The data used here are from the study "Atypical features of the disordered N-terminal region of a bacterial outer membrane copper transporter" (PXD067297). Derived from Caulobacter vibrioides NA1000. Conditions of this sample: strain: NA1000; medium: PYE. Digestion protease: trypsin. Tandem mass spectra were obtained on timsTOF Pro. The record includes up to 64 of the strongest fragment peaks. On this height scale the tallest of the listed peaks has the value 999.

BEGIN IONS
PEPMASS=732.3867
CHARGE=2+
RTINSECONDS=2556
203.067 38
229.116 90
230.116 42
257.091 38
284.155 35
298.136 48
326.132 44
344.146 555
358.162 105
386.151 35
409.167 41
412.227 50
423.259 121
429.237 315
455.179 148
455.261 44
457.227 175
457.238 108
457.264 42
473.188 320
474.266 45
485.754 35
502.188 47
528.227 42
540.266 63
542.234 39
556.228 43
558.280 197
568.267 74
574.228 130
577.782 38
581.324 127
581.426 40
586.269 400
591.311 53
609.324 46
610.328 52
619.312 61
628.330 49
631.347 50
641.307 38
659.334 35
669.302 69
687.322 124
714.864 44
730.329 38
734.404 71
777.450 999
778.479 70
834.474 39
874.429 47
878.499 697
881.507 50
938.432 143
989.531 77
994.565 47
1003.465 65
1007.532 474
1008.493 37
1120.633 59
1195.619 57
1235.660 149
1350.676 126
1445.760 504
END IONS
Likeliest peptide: IDDLETPVSAYLK
How sure: firm, 99%
Modified residues: none
Precursor mass error: +2.3 ppm
Share of listed intensity explained: 64%
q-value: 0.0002
Protein match: Anthranilate synthase component 1 (trpE, A0A0H3C9J6)
Termini: one end was not made by the enzyme
Order taken from the database: P7-V8, S9-A10, Y11-K13
Marked peaks: [(423.259, "y3"), (581.324, "y5"), (777.450, "y7"), (878.499, "y8"), (1007.532, "y9"), (1120.633, "y10"), (1235.660, "y11"), (1350.676, "y12"), (229.116, "b2"), (344.146, "b3"), (457.227, "b4"), (586.269, "b5"), (687.322, "b6"), (989.531, "y9-H2O"), (609.324, "y11-H2O++"), (326.132, "b3-H2O"), (568.267, "b5-H2O"), (669.302, "b6-H2O"), (429.237, "a4"), (358.162, "int DLE"), (473.188, "int DDLE"), (631.347, "int PVSAYL")]